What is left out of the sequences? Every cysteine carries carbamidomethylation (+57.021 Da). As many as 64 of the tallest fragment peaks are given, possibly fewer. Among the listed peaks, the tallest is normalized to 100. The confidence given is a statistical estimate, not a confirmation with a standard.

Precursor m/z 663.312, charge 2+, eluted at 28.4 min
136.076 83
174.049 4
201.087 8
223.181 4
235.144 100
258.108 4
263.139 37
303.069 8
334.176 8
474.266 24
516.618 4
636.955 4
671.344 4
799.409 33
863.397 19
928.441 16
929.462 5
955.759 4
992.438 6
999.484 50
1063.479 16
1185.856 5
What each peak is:
235.144: a2
136.076: imm. Y
999.484: y10-CH4SO
263.139: b2
799.409: y8-CH4SO
474.266: y4
863.397: y8
928.441: y9-CH4SO
1063.479: y10
201.087: int AE
334.176: b3
992.438: y9
258.108: int AEG
671.344: y6-CH4SO
Putative peptide: YVAEGANM(+15.99)PTTR
Posterior probability: 0.90
Alternative assignments: none
Molecular formula: C55H88N16O20S | Calculated monoisotopic mass: 1324.6082 Da | Bonds covered: 4 of 11 | Residues whose order the peaks leave open: Y1-V2, G5-M8, P9-R12

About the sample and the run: Proteins were digested with trypsin. Note that the instrument was Q Exactive HF.